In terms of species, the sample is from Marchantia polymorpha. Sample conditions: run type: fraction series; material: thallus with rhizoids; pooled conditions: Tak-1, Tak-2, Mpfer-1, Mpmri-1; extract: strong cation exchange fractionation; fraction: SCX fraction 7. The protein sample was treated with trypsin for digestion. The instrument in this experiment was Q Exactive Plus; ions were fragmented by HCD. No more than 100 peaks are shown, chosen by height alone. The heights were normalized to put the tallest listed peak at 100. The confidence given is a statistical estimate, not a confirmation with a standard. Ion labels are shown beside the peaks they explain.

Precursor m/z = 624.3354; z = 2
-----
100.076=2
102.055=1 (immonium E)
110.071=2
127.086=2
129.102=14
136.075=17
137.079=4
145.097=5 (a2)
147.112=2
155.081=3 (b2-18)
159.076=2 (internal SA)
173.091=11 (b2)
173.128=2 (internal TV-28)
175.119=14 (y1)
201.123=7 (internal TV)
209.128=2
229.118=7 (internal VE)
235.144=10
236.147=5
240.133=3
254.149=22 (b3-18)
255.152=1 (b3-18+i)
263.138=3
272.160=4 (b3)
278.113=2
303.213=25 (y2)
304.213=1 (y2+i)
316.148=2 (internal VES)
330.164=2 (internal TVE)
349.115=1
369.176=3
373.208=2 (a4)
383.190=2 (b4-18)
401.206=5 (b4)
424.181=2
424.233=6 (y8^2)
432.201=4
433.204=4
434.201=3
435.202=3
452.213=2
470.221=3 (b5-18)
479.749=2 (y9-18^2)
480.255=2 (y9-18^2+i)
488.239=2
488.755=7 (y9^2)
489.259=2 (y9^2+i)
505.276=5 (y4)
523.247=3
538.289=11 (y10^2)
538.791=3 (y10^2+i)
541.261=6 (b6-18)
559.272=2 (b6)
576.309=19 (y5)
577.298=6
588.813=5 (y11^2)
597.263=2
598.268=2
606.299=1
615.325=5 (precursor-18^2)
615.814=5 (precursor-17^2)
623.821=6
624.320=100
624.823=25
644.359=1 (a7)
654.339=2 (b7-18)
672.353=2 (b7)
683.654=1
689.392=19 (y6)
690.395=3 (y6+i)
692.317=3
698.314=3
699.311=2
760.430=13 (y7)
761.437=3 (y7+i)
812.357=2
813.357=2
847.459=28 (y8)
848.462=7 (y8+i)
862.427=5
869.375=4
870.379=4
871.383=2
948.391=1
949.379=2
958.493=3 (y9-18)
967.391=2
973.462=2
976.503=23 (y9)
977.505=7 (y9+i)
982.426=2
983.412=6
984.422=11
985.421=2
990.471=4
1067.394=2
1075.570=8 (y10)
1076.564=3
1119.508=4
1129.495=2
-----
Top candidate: ATVESAIASDKR
Reliability: almost certain, 99%
Intensity explained: 51%; Bond coverage: 10 of 11; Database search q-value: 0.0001; From protein: Peroxidase (AXG93_777s1100, A0A176VQM9); Residues: 40-51; Organism: Marchantia polymorpha; Order not fixed by the main ion series: S9-D10